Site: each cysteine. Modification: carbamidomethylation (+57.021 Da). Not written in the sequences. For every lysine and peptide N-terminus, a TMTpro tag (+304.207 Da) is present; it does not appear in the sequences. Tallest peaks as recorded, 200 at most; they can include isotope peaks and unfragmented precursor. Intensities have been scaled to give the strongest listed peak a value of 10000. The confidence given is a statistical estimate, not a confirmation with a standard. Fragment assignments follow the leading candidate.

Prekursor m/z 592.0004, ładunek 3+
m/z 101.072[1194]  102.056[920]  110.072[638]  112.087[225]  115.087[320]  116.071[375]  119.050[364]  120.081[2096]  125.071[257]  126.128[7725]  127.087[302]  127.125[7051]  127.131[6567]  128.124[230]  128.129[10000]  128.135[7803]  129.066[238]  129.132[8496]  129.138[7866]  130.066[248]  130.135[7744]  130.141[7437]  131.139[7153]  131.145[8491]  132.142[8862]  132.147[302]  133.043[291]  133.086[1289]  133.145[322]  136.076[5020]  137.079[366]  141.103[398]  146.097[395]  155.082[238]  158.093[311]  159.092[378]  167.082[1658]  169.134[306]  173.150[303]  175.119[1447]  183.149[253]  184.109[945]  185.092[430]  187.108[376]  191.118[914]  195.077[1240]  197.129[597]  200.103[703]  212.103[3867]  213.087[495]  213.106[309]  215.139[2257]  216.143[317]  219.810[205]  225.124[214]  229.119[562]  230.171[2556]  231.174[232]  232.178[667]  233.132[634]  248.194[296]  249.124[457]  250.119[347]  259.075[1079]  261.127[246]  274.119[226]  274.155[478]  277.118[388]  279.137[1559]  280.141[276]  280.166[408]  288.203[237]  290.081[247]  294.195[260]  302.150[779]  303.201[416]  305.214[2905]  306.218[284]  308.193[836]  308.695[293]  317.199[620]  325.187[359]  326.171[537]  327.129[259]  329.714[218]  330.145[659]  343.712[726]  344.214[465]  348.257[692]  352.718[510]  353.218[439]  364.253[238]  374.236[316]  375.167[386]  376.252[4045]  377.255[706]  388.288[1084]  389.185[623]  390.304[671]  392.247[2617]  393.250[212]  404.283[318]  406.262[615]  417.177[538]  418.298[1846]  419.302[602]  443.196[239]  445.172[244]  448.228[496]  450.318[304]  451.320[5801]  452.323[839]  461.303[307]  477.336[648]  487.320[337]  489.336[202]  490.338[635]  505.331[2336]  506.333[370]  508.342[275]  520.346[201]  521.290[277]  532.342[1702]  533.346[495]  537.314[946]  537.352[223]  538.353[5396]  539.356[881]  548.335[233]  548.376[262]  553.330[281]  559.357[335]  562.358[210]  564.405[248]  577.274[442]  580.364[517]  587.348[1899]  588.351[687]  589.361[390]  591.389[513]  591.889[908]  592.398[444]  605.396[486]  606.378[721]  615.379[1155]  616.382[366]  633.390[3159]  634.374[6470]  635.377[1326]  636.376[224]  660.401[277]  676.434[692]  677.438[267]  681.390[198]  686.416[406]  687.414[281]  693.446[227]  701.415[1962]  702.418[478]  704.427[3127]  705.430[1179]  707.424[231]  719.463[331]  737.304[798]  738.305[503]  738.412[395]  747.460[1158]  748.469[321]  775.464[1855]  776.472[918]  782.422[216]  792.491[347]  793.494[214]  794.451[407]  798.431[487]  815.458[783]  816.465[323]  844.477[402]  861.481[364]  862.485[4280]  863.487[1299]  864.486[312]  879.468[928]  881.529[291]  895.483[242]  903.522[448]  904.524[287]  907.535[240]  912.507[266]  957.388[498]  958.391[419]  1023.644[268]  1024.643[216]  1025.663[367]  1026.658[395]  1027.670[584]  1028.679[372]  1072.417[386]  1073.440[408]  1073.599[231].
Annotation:
ion	m/z
y1	451.320
y2	538.353
y3	701.415
y4	815.458
y5	912.507
b1	392.247
b2	505.331
b3	634.374
b4	747.460
b5	862.485
y2-H2O	520.346
y4-NH3	798.431
y5-NH3	895.483
b2-H2O	487.320
b5-H2O	844.477
a1	364.253
a2	477.336
a3	606.378
a4	719.463
IDP internal	326.171
DPN internal	327.129
PNY internal	375.167
immonium E	102.056
immonium Y	136.076
whole tag	305.214
reporter ion	126.128
reporter ion	127.125
reporter ion	127.131
reporter ion	128.124
reporter ion	128.129
reporter ion	128.135
reporter ion	129.132
reporter ion	129.138
reporter ion	130.135
reporter ion	130.141
reporter ion	131.139
reporter ion	131.145
reporter ion	132.142
reporter ion	132.147
reporter ion	133.145
immonium Y isotope	137.079
whole tag isotope	306.218
b1 isotope	393.250
y1 isotope	452.323
b2 isotope	506.333
y2 isotope	539.356
b3 isotope	635.377
b3 2nd isotope	636.376
y3 isotope	702.418
b4 isotope	748.469
y4 isotope	816.465
b5 isotope	863.487
b5 2nd isotope	864.486
Ranking:
1. SIEIDPNYSK | secure, 99%
Modifications: only the fixed ones
Calculated mass: 1772.9806 Da
Precursor error: -0.7 ppm
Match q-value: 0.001
Neutral mass: 1772.979 Da
Likely co-fragmented peptide: LNTAAQM(+15.99)L, 2+, precursor 591.33. Ions: y2 279.137, b2 532.342, b3 633.390, b4 704.427, b5 775.464, b6 903.522

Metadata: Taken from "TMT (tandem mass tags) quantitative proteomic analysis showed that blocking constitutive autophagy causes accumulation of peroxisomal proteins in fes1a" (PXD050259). Derived from Arabidopsis thaliana. Cleavage enzyme: trypsin. Setup: Q Exactive HF, HCD.